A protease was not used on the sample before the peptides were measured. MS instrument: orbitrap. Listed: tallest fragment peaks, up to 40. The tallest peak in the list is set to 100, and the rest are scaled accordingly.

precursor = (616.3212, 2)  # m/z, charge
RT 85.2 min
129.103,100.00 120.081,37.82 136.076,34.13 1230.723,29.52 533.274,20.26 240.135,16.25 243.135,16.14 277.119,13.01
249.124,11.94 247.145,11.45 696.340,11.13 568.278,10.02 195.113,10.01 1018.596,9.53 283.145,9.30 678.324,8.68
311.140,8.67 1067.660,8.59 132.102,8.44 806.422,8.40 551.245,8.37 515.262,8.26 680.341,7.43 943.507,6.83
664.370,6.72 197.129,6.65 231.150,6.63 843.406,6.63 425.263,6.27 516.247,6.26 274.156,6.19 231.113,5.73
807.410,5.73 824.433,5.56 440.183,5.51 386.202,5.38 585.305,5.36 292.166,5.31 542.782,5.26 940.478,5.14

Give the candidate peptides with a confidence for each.
1. KYFEKQFEL (almost certain)

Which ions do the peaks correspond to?
132.10: y1; 664.37: y5; 940.48: y7; 292.17: b2; 568.28: b4; 824.43: b6; 243.14: y2-H2O; 274.16: b2-H2O; 806.42: b6-H2O; 807.41: b6-NH3; 386.20: int(EKQ); 440.18: int(YFE); 533.27: int(FEKQ); 120.08: immonium F; 136.08: immonium Y

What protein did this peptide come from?
Deoxyribonuclease TATDN1 (TATDN1, Q6P1N9), residues 130 to 138.